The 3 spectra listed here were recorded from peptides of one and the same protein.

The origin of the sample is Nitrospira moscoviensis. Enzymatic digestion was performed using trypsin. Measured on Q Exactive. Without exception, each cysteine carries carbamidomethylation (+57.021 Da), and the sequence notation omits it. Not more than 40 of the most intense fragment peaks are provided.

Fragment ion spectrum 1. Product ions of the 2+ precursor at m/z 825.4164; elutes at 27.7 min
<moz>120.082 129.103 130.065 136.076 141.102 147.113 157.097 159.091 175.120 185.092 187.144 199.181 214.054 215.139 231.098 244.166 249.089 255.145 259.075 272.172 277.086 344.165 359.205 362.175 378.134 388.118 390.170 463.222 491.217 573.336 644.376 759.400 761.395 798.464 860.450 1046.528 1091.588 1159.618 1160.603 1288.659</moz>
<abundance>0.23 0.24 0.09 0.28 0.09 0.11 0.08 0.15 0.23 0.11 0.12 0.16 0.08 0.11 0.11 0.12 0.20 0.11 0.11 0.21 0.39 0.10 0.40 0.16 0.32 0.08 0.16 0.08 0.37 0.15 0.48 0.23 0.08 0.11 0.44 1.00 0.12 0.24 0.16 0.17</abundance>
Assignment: LTM[Oxidation]EIWTDATISPR (confident)
Peak annotations: internal SP-CO at 157.097; immonium W at 159.091; y1 at 175.120; internal SP at 185.092; a2 at 187.144; b2 at 215.139; internal TM[Oxidation] at 249.089; y2-NH3 at 255.145; internal M[Oxidation]E-H2O at 259.075; y2 at 272.172; internal M[Oxidation]E at 277.086; b3-H2O at 344.165; y3 at 359.205; b3 at 362.175; internal TM[Oxidation]E at 378.134; internal M[Oxidation]EI at 390.170; a4 at 463.222; b4 at 491.217; y5 at 573.336; y6 at 644.376; y7 at 759.400; y8 at 860.450; y9 at 1046.528; y10 at 1159.618; y11 at 1288.659

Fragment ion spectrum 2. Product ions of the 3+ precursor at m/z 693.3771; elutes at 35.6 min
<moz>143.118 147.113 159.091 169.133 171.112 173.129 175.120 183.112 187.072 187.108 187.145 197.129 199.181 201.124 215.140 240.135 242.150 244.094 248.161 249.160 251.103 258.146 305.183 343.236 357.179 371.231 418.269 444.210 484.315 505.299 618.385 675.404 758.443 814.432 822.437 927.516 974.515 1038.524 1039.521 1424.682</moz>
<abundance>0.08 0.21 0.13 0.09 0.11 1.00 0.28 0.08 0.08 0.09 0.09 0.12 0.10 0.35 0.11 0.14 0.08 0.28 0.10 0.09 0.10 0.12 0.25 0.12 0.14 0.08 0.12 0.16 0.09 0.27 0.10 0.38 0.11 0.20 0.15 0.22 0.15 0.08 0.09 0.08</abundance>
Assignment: SLNEIKEILSEM[Oxidation]GLSLGTK (confident)
Peak annotations: internal GL-CO at 143.118; y1 at 147.113; internal GL at 171.112; a2 at 173.129; b2-H2O at 183.112; b2 at 201.124; internal KE-H2O at 240.135; internal NE at 244.094; y2 at 248.161; internal KE at 258.146; y3 at 305.183; internal LNE at 357.179; internal EIK at 371.231; y4 at 418.269; b4 at 444.210; internal IKEI at 484.315; y5 at 505.299; y6 at 618.385; y7 at 675.404; y8-CH4SO at 758.443; b7 at 814.432; y8 at 822.437; b8 at 927.516; y10-CH4SO at 974.515; y10 at 1038.524; y10 iso1 at 1039.521

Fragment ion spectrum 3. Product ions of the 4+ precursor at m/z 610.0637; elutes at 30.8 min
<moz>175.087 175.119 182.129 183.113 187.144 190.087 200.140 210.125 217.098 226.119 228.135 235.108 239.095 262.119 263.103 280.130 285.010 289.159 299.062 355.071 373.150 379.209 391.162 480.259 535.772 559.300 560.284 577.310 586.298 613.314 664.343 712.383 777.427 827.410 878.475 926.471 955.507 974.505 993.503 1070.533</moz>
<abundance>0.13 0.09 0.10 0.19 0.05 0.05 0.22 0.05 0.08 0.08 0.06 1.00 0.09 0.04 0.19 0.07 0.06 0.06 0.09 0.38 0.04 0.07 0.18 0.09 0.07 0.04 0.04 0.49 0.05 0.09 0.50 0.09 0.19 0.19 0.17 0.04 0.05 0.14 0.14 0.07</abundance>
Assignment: DFQVPMRVEVDKDTLSPTFGR (confident)
Peak annotations: y1 at 175.119; internal QV-CO at 200.140; internal QV at 228.135; a2 at 235.108; b2 at 263.103; y5++ at 289.159; b3-H2O at 373.150; y3 at 379.209; b3 at 391.162; y4 at 480.259; y5-H2O at 559.300; y5-NH3 at 560.284; y5 at 577.310; internal PMRVE at 613.314; y6 at 664.343; internal PMRVEV at 712.383; y7 at 777.427; y8 at 878.475; y17++ at 974.505; y9 at 993.503

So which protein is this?
DNA-directed RNA polymerase subunit alpha (rpoA, A0A0K2G9L2).

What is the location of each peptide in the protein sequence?
DFQVPMRVEVDKDTLSPTFGR (7-27), LTMEIWTDATISPR (199-212), SLNEIKEILSEMGLSLGTK (301-319).

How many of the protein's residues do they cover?
54/332 residues (16%).